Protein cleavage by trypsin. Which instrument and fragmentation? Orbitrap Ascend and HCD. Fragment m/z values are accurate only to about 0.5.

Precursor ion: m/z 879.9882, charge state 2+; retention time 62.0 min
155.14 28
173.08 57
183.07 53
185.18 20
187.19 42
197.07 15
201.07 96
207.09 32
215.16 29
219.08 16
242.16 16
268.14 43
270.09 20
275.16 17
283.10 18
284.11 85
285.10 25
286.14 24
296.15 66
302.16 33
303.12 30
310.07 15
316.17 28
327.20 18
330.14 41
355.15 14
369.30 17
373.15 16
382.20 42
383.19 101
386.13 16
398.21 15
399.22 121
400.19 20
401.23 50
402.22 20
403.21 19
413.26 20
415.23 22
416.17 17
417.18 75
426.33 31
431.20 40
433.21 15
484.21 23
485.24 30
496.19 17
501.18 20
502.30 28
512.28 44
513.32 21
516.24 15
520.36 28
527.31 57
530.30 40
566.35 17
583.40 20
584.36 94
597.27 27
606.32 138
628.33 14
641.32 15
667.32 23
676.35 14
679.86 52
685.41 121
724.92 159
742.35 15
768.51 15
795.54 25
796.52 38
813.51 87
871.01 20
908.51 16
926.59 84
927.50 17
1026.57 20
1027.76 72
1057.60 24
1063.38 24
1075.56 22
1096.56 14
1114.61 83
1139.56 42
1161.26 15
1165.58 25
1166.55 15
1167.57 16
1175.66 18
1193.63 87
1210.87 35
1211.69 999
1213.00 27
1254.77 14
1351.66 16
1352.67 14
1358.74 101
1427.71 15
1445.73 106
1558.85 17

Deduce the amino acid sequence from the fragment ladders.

In neutral form, the 2+ precursor at m/z 879.9882 has a mass of 1757.962 Da.

y series, C-terminal residue first, counted from water plus a proton (19.018):
y(n) 155.14: +136.12 = a gap, left open
y(n) 268.14: +113.00 = L/I
y(n) 369.30: +101.16 = T
y(n) 426.33: +57.03 = G
y(n) 527.31: +100.98 = T
y(n) 584.36: +57.05 = G
y(n) 685.41: +101.05 = T
y(n) 813.51: +128.10 = K/Q
y(n) 926.59: +113.08 = L/I
y(n) 1114.61: +188.02 = a gap that could be G + M, or S + T
y(n) 1211.69: +97.08 = P
y(n) 1358.74: +147.05 = F
y(n) 1445.73: +86.99 = S
Delta (MH+ - last y): 313.24 = a gap, left open

b fragments, read from the N-terminus, starting with one proton (1.007):
b2 201.07: +200.06 = a gap that could be A + E, or L/I + S, or T + V
b4 401.23: +200.16 = a gap that could be A + E, or L/I + S, or T + V
b(n) 1175.66: +774.43 = a gap, left open

From b 201.07, y 1445.73 and the neutral mass: 113.18 = L/I

So far the sequence reads [200.06]LSFP[188.02]L(K/Q)TGTGTL[136.12], with masses in place of the unread parts. Any L could be I.

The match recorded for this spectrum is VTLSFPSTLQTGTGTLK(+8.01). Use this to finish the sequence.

- VT: calculated 200.116, observed 200.06
- ST: calculated 188.080, observed 188.02
- K(+8.01): calculated 136.109, observed 136.12
Whole peptide: calculated 1757.965 Da, measured 1757.962.

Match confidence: very high, 99%
Fragment annotation: 155.14: y1 | 173.08: a2 | 183.07: b2-18 | 201.07: b2 | 268.14: y2 | 296.15: b3-18 | 369.30: y3 | 383.19: b4-18 | 401.23: b4 | 426.33: y4 | 520.36: a5 | 527.31: y5 | 530.30: b5-18 | 584.36: y6 | 606.32: y12^2 | 667.32: y7-18 | 679.86: y13^2 | 685.41: y7 | 795.54: y8-18 | 796.52: y8-17 | 813.51: y8 | 926.59: y9 | 927.50: y9 13C | 1057.60: b10-17 | 1114.61: y11 | 1175.66: b11 | 1193.63: y12-18 | 1211.69: y12 | 1358.74: y13 | 1445.73: y14